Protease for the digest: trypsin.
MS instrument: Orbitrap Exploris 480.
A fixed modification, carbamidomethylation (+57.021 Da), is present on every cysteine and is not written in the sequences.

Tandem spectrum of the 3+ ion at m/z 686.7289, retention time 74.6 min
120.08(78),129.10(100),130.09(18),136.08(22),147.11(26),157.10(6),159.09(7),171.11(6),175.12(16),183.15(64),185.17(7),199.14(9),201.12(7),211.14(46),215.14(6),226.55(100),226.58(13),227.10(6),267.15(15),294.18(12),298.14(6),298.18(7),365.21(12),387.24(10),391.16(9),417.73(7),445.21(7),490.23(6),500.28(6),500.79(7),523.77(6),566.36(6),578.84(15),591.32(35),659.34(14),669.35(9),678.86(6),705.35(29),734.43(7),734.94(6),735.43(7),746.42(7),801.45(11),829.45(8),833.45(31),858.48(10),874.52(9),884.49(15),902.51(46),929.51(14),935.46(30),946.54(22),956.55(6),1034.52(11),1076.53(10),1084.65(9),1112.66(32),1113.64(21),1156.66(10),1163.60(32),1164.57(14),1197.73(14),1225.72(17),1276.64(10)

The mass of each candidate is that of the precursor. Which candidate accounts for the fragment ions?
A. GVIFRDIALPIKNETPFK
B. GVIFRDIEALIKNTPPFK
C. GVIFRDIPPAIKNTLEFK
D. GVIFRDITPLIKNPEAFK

GVIFRDITPLIKNPEAFK, choice D.

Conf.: 0.99
Ion assignments:
120.08 → imm. F
129.10 → a2
130.09 → y1-NH3
147.11 → y1
157.10 → b2
183.15 → int PL-CO
211.14 → int PL
215.14 → int IT
227.10 → int PE
294.18 → y2
298.14 → int PEA
365.21 → y3
445.21 → int PEAF
500.28 → b9++
500.79 → b9++ isotope
566.36 → int PLIKN
578.84 → y10++
591.32 → y5
705.35 → y6
734.43 → b13++
801.45 → b7
833.45 → y7
874.52 → a8
884.49 → b8-H2O
902.51 → b8
929.51 → y8-NH3
946.54 → y8
956.55 → b17++
1084.65 → a10
1112.66 → b10
1156.66 → y10
1197.73 → a11
1225.72 → b11